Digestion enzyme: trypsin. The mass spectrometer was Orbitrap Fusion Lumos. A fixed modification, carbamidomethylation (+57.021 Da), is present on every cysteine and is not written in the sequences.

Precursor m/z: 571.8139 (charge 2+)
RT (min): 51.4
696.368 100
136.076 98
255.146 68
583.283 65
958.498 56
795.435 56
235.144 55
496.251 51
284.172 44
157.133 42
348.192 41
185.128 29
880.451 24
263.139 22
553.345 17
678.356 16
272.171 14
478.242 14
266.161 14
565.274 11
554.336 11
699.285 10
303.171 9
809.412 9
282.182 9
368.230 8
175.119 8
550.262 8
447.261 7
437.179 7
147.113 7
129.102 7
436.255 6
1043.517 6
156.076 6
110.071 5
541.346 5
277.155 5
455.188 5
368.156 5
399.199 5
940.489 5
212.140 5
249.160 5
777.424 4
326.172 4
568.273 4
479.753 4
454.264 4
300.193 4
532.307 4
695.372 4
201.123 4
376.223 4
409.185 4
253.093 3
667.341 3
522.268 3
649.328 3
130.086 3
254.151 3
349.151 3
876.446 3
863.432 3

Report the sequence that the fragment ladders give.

The precursor sits at m/z 571.8139 with charge 2+, so the neutral mass is 1141.613 Da.

y series, read from the C-terminus, beginning at water plus a proton (19.018):
y1 147.113: +128.095 = K
y2 284.172: +137.059 = H
y3 399.199: +115.027 = D
y4 496.251: +97.052 = P
y5 583.283: +87.032 = S
y6 696.368: +113.085 = L/I
y7 795.435: +99.067 = V
y8 958.498: +163.063 = Y
Intact peptide (MH+) less the final y ion: 184.12 = a gap consistent with A + L/I

b series, read from the N-terminus, starting from a proton (1.007):
b2 185.128: +184.121 = a gap consistent with A + L/I
b3 348.192: +163.064 = Y
b4 447.261: +99.069 = V

These singly charged ions give only part of the sequence: [gap 184.121]YVLSPDHK. I and L are not distinguished.

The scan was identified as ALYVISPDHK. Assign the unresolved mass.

184.121 Da is AL, whose residues add up to 184.121.
Whole peptide: calculated 1141.613 Da, measured 1141.613.

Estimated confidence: confident, 99%
Peaks accounted for:
110.071	imm H
129.102	y1-H2O
130.086	y1-NH3
136.076	imm Y
147.113	y1
157.133	a2
185.128	b2
201.123	IS internal
235.144	YV-CO internal
249.160	LY-CO internal
253.093	DH internal
263.139	YV internal
266.161	y2-H2O
277.155	LY internal
282.182	VIS-H2O internal
284.172	y2
300.193	VIS internal
348.192	b3
376.223	LYV internal
399.199	y3
437.179	SPDH internal
447.261	b4
478.242	y4-H2O
479.753	y8 2+
496.251	y4
565.274	y5-H2O
583.283	y5
678.356	y6-H2O
696.368	y6
777.424	y7-H2O
795.435	y7
940.489	y8-H2O
958.498	y8